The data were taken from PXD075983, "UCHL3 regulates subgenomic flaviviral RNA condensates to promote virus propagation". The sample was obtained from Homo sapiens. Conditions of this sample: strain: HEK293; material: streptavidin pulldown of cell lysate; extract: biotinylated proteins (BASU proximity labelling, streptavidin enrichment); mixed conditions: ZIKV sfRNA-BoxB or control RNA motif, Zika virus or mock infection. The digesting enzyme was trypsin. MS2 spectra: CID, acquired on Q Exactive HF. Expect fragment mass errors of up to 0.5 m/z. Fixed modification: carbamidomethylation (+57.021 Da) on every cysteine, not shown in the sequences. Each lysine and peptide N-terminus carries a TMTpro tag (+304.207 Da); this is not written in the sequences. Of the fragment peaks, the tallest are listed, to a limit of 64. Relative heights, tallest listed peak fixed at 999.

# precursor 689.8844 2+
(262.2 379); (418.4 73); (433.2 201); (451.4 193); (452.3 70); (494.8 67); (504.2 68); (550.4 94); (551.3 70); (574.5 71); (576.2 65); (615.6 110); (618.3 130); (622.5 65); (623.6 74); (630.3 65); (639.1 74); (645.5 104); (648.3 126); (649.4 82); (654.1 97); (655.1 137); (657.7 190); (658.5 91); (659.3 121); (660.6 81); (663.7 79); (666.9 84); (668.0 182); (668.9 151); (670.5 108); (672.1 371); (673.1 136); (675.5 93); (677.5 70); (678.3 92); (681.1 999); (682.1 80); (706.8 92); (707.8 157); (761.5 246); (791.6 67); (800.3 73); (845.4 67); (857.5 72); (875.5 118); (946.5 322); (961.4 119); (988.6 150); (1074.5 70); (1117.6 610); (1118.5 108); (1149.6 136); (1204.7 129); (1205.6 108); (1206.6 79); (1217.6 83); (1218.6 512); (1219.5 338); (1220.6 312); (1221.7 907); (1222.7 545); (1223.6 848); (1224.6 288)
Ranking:
1) QTNINLESR | almost certain
Mods: only the fixed ones
Chemical formula: C51[13C]7H100N16[15N]2O20
Mass error: +0.4 ppm
Cleavages seen: 8 of 8
Taxon: Homo sapiens
Observed mass: 1377.754 Da
What each peak is: 262.2 -> y2, 433.2 -> b1, 504.2 -> y4, 618.3 -> y5, 630.3 -> b3-H2O, 648.3 -> b3, 681.1 -> p-H2O 2+, 761.5 -> b4, 845.4 -> y7, 857.5 -> b5-H2O, 875.5 -> b5, 946.5 -> y8, 988.6 -> b6, 1117.6 -> b7, 1118.5 -> b7 isotope, 1204.7 -> b8, 1205.6 -> b8 isotope